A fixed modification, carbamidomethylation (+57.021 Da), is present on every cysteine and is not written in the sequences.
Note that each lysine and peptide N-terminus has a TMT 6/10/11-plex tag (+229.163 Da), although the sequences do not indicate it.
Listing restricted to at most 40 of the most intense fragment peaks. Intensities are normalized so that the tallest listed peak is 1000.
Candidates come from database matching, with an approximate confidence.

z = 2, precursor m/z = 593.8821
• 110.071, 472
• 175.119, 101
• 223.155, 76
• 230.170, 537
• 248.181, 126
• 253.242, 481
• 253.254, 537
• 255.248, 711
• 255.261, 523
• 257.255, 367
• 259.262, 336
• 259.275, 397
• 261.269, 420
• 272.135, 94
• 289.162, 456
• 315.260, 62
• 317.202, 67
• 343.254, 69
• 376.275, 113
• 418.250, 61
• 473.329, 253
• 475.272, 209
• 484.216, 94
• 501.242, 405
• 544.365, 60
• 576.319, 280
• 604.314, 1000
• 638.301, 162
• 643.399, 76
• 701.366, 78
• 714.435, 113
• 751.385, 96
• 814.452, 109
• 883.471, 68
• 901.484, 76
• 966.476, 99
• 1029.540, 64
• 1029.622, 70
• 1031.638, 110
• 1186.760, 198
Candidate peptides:
  LQTAAPK (90%)
Modifications: only the fixed ones
Formula: C48[13C]8H97N11[15N]2O14
Error: +0.8 ppm
Intensity explained: 15%
Cleavages seen: 4 of 6
Residues whose order the peaks leave open: Q2-A4
What each peak is: 230.170 = cleaved tag; 315.260 = a1; 343.254 = b1; 376.275 = y1; 473.329 = y2; 544.365 = y3; 643.399 = b4; 714.435 = b5; 1186.760 = p
Apparently also in the isolation window: STGEPLSQLHPDNR [z=3] - 175.119 = y1; 289.162 = y2; 418.250 = b2; 475.272 = b3; 501.242 = y4; 604.314 = b4; 638.301 = y5; 701.366 = b5; 751.385 = y6; 814.452 = b6; 901.484 = b7; 966.476 = y8; 1029.540 = b8

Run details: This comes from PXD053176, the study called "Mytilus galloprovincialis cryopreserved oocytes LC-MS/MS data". The biological material was derived from Mytilus galloprovincialis. Conditions of this sample: material: oocytes; multiplexed conditions: seawater control, DMSO 1.5 M, ethylene glycol 1.5 M, each cryoprotectant with flash freezing or monitored slow freezing; fraction: 5. Digestion was done with trypsin. Mass spectrometer: LTQ Orbitrap Elite.